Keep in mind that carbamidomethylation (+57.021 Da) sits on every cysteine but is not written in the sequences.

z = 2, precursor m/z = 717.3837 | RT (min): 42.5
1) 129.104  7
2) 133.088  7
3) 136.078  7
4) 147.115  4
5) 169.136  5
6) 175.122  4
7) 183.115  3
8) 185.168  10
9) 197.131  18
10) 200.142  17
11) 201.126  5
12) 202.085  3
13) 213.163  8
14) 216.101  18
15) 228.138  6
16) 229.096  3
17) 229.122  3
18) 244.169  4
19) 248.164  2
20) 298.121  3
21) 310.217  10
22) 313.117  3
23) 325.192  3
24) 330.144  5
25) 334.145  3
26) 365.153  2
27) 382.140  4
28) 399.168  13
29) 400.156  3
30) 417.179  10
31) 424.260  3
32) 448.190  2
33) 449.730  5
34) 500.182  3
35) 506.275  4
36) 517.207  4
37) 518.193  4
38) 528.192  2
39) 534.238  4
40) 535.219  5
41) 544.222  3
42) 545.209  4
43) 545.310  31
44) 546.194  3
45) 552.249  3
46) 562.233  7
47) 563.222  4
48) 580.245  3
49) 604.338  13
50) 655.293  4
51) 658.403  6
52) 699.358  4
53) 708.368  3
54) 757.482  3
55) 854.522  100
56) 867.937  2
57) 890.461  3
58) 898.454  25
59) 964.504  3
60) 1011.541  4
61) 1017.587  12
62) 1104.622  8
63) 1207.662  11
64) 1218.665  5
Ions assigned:
m/z 854.522: y8
m/z 545.310: y5
m/z 197.131: int. PV
m/z 216.101: b2
m/z 399.168: b4-H2O
m/z 1017.587: y9
m/z 310.217: int. PVI
m/z 185.168: int. VI-CO
m/z 417.179: b4
m/z 213.163: int. VI
m/z 1104.622: y10
m/z 562.233: b5-H2O
m/z 136.078: Y immonium
m/z 658.403: y6
m/z 330.144: b3
m/z 169.136: int. PV-CO
m/z 1218.665: y11
m/z 175.122: y1
m/z 563.222: b5-NH3
m/z 552.249: a5
m/z 580.245: b5
m/z 202.085: int. NS
m/z 400.156: b4-NH3
m/z 313.117: b3-NH3
m/z 229.096: int. NN
m/z 365.153: int. NSY
Best candidate: TNNSYPVIPVSSR, probability 0.99
Modified residues: none | Chemical formula: C62H100N18O21 | Monoisotopic mass: 1432.7310 Da | Error: +15.2 ppm | Intensity explained: 62% | Bond coverage: 7 of 12 | Measured neutral mass: 1432.753 Da

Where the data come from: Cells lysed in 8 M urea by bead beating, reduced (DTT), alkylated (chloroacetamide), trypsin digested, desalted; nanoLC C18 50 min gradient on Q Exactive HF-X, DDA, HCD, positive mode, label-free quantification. Cleaved with trypsin. The spectra come from Q Exactive HF-X, and fragmentation was by HCD.